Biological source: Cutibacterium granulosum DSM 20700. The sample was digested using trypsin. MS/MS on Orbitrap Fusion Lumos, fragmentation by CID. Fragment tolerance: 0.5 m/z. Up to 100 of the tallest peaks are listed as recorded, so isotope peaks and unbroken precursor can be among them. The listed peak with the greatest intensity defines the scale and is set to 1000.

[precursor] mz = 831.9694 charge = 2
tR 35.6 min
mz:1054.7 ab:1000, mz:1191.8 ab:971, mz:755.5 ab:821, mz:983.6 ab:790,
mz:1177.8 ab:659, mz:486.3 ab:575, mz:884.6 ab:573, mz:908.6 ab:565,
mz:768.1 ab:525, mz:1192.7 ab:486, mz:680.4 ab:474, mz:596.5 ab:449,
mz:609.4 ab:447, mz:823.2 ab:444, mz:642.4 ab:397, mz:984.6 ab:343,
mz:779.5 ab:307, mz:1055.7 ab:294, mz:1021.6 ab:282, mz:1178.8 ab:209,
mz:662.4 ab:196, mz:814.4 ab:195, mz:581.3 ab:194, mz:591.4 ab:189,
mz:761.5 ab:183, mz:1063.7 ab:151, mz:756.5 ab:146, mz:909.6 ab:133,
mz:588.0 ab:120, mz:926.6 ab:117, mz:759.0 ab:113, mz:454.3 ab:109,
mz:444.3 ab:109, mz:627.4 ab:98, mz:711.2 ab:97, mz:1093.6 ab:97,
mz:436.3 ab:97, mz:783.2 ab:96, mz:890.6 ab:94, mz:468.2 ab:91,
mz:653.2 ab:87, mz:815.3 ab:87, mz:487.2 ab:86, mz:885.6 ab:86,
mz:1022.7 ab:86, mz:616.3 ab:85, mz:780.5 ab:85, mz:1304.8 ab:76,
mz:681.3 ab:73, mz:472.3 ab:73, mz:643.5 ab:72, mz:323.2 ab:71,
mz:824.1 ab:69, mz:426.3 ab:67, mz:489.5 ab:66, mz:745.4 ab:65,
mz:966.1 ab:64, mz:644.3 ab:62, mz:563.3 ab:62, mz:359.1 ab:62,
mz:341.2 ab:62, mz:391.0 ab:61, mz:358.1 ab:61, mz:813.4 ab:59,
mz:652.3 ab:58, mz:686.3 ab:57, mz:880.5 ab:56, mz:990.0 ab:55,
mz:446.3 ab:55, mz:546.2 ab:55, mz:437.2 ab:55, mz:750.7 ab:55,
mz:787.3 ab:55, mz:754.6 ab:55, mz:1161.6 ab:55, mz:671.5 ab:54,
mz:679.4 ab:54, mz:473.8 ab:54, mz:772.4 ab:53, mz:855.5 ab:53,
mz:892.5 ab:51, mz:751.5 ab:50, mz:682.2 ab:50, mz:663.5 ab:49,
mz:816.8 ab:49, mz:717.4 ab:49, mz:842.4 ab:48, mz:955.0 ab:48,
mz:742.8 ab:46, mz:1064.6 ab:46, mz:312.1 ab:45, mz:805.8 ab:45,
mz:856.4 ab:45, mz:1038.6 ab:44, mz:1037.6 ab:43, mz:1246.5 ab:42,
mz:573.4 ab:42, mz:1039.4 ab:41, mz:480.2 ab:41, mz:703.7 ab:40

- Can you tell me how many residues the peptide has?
  The peptide has 17 residues.

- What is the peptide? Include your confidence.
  {"VGTTIHAVELRPGGGAK": 0.99}

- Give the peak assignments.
  y6 = 486.3 | y7 +R = 642.4 | y8 +L = 755.5 | y9 +E = 884.6 | y10 +V = 983.6 | y11 +A = 1054.7 | y12 +H = 1191.8 | y12++ = 596.5 | y13 +I = 1304.8 | y13++ = 653.2 | b5 = 472.3 | b6 +H = 609.4 | b7 +A = 680.4 | b8 +V = 779.5 | b9 +E = 908.6 | b10 +L = 1021.6 | b11 +R = 1177.8 | b16++ = 759.0 | b4-H2O = 341.2 | b5-H2O = 454.3 | b6-H2O = 591.4 | b7-H2O = 662.4 | b8-H2O = 761.5 | b9-H2O = 890.6 | a5 = 444.3 | a9 = 880.5 | p-H2O++ = 823.2 | y6 13C = 487.2 | y7 13C = 643.5 | b7-H2O 13C = 663.5 | b7 13C = 681.3 | y8 13C = 756.5 | b8 13C = 780.5 | y9 13C = 885.6 | b9 13C = 909.6 | y10 13C = 984.6 | b10 13C = 1022.7 | y11 13C = 1055.7 | b11 13C = 1178.8 | y12 13C = 1192.7

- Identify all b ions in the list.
  b5, b6, b7, b8, b9, b10, b11 and b16.

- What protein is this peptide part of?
  Large ribosomal subunit protein uL2 (rplB, U1F6P6), residues 138 to 154; number of other genes with the same peptide: 1.